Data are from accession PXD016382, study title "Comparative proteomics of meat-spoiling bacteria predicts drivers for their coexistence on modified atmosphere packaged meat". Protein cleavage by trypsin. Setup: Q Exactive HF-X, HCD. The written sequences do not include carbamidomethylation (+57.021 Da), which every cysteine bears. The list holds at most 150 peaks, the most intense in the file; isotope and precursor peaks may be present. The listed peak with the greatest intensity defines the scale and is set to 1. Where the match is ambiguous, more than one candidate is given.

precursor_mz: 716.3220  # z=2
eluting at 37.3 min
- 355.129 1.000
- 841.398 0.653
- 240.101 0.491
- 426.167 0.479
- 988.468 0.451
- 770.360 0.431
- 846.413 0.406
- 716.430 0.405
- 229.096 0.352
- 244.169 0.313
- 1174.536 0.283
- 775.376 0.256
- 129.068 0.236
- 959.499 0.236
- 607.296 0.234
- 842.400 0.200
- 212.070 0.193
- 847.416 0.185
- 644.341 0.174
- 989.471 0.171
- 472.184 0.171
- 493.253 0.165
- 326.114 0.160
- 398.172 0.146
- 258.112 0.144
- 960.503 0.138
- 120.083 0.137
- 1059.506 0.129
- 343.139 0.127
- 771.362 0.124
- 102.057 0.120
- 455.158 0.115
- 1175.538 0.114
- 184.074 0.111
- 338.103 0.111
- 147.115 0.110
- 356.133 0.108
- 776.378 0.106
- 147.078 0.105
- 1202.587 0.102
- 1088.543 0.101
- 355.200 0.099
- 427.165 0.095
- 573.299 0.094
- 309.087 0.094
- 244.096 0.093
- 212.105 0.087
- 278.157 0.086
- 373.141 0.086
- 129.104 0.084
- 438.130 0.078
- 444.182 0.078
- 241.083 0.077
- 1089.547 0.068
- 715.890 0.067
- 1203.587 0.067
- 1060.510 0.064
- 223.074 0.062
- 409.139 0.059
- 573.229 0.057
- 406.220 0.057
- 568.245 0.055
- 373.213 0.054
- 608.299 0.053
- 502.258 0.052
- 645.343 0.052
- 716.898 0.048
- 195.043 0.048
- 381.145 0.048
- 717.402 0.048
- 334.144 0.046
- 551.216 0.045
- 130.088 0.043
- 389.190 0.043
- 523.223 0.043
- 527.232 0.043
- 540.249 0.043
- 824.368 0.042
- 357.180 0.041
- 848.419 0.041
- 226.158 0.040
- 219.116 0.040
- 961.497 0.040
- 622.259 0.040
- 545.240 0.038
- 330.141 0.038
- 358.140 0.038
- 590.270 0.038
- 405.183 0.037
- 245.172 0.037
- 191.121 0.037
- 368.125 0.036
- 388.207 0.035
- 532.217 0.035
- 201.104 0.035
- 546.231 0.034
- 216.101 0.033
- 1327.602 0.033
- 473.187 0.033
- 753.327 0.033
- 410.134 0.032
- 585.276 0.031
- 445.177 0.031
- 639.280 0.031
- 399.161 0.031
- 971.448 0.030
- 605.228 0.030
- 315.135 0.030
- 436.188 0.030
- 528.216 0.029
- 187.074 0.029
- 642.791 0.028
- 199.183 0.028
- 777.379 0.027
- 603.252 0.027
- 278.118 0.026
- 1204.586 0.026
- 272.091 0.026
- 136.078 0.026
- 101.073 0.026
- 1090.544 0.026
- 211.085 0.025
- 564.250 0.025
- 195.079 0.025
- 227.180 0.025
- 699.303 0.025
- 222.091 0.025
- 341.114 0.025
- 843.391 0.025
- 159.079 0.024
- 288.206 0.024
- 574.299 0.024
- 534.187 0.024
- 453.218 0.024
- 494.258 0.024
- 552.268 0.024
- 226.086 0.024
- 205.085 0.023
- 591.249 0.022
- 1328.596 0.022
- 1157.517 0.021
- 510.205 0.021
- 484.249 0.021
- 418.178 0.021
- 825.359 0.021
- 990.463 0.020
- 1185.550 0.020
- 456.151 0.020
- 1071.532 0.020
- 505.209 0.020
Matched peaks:
ion	m/z
y1 +K	147.12
y2 +M	278.16
y3 +Q	406.22
y4 +S	493.25
y5 +N	607.30
y6 +Y	770.36
y7 +A	841.40
y8 +F	988.47
y9 +A	1059.51
y10 +D	1174.54
b2 +EQ	258.11
b3 +D	373.14
b4 +A	444.18
b5 +F	591.25
b7 +AY	825.36
y1-H2O	129.10
y1-NH3	130.09
y3-H2O	388.21
y3-NH3	389.19
y5-NH3	590.27
y6-NH3	753.33
y7-NH3	824.37
y8-NH3	971.45
y10-NH3	1157.52
y11-H2O++	642.79
b2-H2O	240.10
b2-NH3	241.08
b3-H2O	355.13
b4-H2O	426.17
a1	102.06
int(DA-CO)	159.08
int(DA)	187.07
int(AF-CO)	191.12
int(SQ)	216.10
int(AF)	219.12
int(QD)	244.10
int(YN)	278.12
int(QDA)	315.14
int(DAF)	334.14
int(DAFA)	405.18
int(AYNS)	436.19
int(AFAY)	453.22
imm(Q)	101.07
imm(F)	120.08
imm(Y)	136.08
b3-H2O 13C	356.13
y4 13C	494.26
y5 13C	608.30
y6 13C	771.36
y7 13C	842.40
y8 13C	989.47
y9 13C	1060.51
y10 13C	1175.54
Sequence: EQDAFAYNSQMK 99%
Precursor mass error: +11.0 ppm
Backbone bonds with an ion: 10 of 11
Species: Carnobacterium divergens
Measured neutral mass: 1430.629 Da
Probably co-isolated: NNNELAMAAEEPK, 2+, precursor 715.84. Ions: b2 229.10, y2 244.17, b3 343.14, y3 373.21, b4 472.18, y4 502.26, y5 573.30, y7 775.38, y8 846.41, y9 959.50, y10 1088.54, y11 1202.59